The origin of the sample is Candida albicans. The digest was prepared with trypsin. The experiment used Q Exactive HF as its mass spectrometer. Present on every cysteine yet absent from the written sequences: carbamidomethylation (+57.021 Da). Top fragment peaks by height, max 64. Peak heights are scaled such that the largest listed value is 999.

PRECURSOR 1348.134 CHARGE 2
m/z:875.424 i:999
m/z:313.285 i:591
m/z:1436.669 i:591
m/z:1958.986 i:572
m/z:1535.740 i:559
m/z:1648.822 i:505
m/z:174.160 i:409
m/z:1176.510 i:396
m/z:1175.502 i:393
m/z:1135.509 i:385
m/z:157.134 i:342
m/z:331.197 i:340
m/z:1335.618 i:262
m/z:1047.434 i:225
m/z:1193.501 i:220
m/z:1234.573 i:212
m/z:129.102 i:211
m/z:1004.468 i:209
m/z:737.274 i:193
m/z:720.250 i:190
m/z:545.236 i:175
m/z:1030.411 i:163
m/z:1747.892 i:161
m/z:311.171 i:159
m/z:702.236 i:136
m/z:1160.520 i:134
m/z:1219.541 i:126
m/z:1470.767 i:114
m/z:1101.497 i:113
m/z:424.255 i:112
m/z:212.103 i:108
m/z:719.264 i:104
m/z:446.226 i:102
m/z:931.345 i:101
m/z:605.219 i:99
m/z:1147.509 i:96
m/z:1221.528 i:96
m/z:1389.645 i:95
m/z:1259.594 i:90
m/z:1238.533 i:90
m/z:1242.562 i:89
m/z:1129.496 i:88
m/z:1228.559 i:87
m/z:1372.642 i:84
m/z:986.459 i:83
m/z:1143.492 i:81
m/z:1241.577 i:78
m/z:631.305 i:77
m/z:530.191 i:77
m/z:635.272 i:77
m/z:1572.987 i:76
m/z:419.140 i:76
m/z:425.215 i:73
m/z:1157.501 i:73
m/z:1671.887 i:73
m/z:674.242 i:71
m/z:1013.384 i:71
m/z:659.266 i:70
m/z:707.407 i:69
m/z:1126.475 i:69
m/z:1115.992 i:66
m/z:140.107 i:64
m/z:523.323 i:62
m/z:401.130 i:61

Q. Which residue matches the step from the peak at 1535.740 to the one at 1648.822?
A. The spacing of 113.082 matches leucine or isoleucine (L/I), whose residue mass is 113.084.

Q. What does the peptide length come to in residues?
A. Residues: 25.

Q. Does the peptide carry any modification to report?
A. No modifications to list.

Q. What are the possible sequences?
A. SEDSFGNPNVIVTTVMEPFNADPSK, probability 0.99

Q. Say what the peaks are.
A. 129.102 [y1-H2O], 212.103 [internal NP], 311.171 [internal PNV], 331.197 [y3], 401.130 [b4-H2O], 419.140 [b4], 424.255 [internal PNVI], 425.215 [internal NPNV], 446.226 [y4], 523.323 [internal PNVIV], 545.236 [internal PFNAD], 605.219 [b6-H2O], 631.305 [y6], 719.264 [b7-H2O], 720.250 [b7-NH3], 737.274 [b7], 875.424 [y8], 931.345 [b9-NH3], 986.459 [y9-H2O], 1004.468 [y9], 1030.411 [b10-NH3], 1047.434 [b10], 1135.509 [y10], 1143.492 [b11-NH3], 1160.520 [b11], 1234.573 [y11], 1241.577 [b12-H2O], 1242.562 [b12-NH3], 1259.594 [b12], 1335.618 [y12], 1436.669 [y13], 1535.740 [y14], 1648.822 [y15], 1747.892 [y16], 1958.986 [y18]

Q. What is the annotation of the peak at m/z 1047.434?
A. The peak at m/z 1047.434 is assigned to b10, which represents the first 10 residues (SEDSFGNPNV), charge 1+.

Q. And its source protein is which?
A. Lipase 4 (LIP4, Q9P8W1), residues 71 to 95.

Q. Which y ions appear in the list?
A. y3, y4, y6, y8, y9, y10, y11, y12, y13, y14, y15, y16 and y18.